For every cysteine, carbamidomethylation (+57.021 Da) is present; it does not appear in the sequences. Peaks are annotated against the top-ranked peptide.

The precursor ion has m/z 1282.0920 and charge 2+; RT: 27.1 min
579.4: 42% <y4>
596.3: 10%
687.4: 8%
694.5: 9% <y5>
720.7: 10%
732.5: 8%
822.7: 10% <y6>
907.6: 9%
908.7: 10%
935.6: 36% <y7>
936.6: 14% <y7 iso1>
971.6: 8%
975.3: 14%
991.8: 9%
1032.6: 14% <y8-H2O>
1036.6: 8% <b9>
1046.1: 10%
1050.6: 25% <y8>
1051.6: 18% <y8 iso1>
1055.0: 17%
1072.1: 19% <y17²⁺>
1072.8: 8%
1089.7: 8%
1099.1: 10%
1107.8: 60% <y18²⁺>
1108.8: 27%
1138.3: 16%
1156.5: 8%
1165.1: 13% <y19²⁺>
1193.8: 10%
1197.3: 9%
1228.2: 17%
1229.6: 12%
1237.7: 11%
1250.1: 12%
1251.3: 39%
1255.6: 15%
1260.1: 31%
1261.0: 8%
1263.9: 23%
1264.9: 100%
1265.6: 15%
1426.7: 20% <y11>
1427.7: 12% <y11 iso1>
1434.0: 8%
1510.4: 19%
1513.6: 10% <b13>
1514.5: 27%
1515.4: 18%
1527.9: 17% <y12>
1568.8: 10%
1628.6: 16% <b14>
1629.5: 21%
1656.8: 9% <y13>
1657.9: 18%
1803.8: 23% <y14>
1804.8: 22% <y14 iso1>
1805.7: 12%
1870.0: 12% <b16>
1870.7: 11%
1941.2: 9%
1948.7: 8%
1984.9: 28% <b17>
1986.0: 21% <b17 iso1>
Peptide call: AYDATTHFETTCDDIKDIYKR
Confidence: high
Precursor mass error: -0.1 ppm
Backbone bonds with an ion: 12 of 20
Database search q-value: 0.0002
Protein: Rab GDP dissociation inhibitor beta (Gdi2, P50399)
Residues: 403-423
Taxon: Rattus norvegicus
Observed mass: 2562.169 Da
Stretches of unproven order: A1-Y2, T5-H7, T11-D13, I18-R21

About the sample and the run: The biological source of the sample is Rattus norvegicus. The sample: strain: Brown Norway; material: retina. The proteins had been digested by trypsin. Run on LTQ Orbitrap Velos. The fragment scans are low resolution (about ±0.5 m/z).